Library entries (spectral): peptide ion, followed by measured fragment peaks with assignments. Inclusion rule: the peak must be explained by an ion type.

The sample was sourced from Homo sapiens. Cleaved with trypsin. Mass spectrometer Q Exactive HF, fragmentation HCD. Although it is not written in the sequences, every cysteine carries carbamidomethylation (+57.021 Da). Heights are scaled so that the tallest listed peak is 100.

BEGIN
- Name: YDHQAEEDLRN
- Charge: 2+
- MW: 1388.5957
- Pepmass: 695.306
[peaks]
- 110.072 | 100 imm H,
- 136.076 | 21 imm Y,
- 266.126 | 18 int. HQ,
- 398.145 | 14 b3-H2O,
- 402.246 | 70 y3,
- 416.156 | 36 b3,
- 544.213 | 21 b4,
- 556.261 | 46 y9++,
- 613.775 | 15 y10++,
- 615.250 | 13 b5,
- 646.315 | 73 y5,
- 686.797 | 28 p-NH3++,
- 775.356 | 21 y6,
- 846.395 | 66 y7,
- 974.452 | 38 y8,
- 988.362 | 13 b8
END
Posterior probability: 99%

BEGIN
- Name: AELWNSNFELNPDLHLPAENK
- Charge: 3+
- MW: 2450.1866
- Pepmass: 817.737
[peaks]
- 173.092 | 24 a2,
- 201.087 | 63 b2,
- 202.082 | 14 int. NS,
- 261.156 | 25 y2,
- 314.171 | 28 b3,
- 500.254 | 12 b4,
- 558.289 | 100 y5,
- 567.303 | 25 y10++,
- 624.326 | 15 y11++,
- 671.376 | 26 y6,
- 808.435 | 29 y7,
- 919.461 | 17 y16++,
- 921.524 | 19 y8,
- 967.980 | 12 y17-NH3++,
- 968.489 | 21 y17-NH3++ iso1,
- 976.477 | 21 y17++,
- 987.484 | 12 b17-NH3++,
- 1133.598 | 80 y10,
- 1247.637 | 35 y11,
- 1360.716 | 17 y12,
- 1489.763 | 16 y13
END
Posterior probability: 99%

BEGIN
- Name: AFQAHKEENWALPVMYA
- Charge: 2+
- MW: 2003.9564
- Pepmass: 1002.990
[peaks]
- 253.119 | 23 y2,
- 328.170 | 68 int. PVM,
- 384.159 | 28 y3,
- 491.233 | 25 int. PVMY,
- 527.274 | 14 a5,
- 555.267 | 23 b5,
- 580.280 | 80 y5,
- 656.809 | 19 b11++,
- 683.362 | 17 b6,
- 704.838 | 14 b12-NH3++,
- 713.350 | 23 b12++,
- 812.400 | 15 b7,
- 941.447 | 14 b8,
- 1055.497 | 17 b9,
- 1241.578 | 19 b10,
- 1284.621 | 16 a11,
- 1295.589 | 16 b11-NH3,
- 1312.614 | 39 b11,
- 1397.693 | 22 a12,
- 1408.664 | 23 b12-NH3,
- 1425.694 | 100 b12
END
Posterior probability: 99%

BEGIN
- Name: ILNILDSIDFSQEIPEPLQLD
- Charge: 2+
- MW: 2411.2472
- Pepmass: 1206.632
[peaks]
- 183.149 | 11 int. IP-CO,
- 211.145 | 13 int. IP,
- 227.103 | 12 int. PE,
- 228.135 | 6 int. LN,
- 242.150 | 8 int. LQ,
- 324.156 | 7 int. PEP,
- 339.204 | 62 int. PLQ,
- 341.220 | 24 b3,
- 357.178 | 13 y3-H2O,
- 375.189 | 12 y3,
- 452.288 | 21 int. PLQL,
- 456.246 | 5 int. NILD,
- 565.298 | 30 int. PEPLQ,
- 568.298 | 9 y5-NH3,
- 585.325 | 97 y5,
- 678.384 | 29 int. PEPLQL,
- 682.415 | 6 b6,
- 751.439 | 9 b7-H2O,
- 752.430 | 8 b7-NH3,
- 769.449 | 11 b7,
- 793.415 | 6 y7-H2O,
- 811.420 | 100 y7,
- 864.520 | 8 b8-H2O,
- 882.530 | 7 b8,
- 924.508 | 16 y8,
- 997.562 | 11 b9,
- 1144.629 | 9 b10,
- 1470.746 | 6 b13-H2O,
- 1471.740 | 7 b13-NH3,
- 1488.771 | 14 b13,
- 1601.854 | 6 b14
END
Posterior probability: 99%